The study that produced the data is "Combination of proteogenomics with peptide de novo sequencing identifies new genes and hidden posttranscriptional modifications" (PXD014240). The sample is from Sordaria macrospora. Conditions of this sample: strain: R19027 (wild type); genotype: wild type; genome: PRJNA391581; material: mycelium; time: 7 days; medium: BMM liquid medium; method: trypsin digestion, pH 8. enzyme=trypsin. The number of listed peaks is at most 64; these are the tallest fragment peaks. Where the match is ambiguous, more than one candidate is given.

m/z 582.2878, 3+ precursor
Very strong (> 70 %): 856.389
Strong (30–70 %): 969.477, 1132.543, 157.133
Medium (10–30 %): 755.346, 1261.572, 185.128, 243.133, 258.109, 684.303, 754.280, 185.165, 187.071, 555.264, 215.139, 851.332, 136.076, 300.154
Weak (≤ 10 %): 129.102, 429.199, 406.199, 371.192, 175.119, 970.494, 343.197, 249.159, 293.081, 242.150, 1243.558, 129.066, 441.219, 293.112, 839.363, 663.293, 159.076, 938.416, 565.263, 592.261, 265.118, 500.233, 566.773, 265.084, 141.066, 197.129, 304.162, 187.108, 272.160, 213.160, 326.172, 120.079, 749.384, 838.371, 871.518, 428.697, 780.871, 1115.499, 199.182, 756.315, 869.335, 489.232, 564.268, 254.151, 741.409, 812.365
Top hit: IAGEIEYITAENHER [very strong, 99%]
Mods: none
Formula: C75H117N21O27
Theoretical neutral mass: 1743.8428 Da
Error: -0.7 ppm
From protein: type I protein arginine methyltransferase (SMACR_02391, A0A8S8ZPJ7)
Position in protein: 552-566
Species: Sordaria macrospora
Annotated peaks: 856.39 -> y(7), 969.48 -> y(8), 1132.54 -> y(9), 157.13 -> a(2), 755.35 -> y(6), 1261.57 -> y(10), 185.13 -> b(2), 243.13 -> internal EI, 258.11 -> internal AGE, 684.30 -> y(5), 187.07 -> internal GE, 555.26 -> y(4), 215.14 -> internal IT, 136.08 -> imm Y, 300.15 -> internal GEI, 429.20 -> internal GEIE, 406.20 -> internal IEY, 371.19 -> b(4), 175.12 -> y(1), 343.20 -> a(4), 242.15 -> b(3), 1243.56 -> y(10)-H2O, 129.07 -> internal AG, 441.22 -> y(3), 293.11 -> internal EY, 839.36 -> y(7)-NH3, 159.08 -> internal GE-CO, 265.12 -> internal EY-CO, 566.77 -> y(9) 2+, 197.13 -> internal IT-H2O, 304.16 -> y(2), 838.37 -> y(7)-H2O, 428.70 -> y(7) 2+, 780.87 -> y(13) 2+, 1115.50 -> y(9)-NH3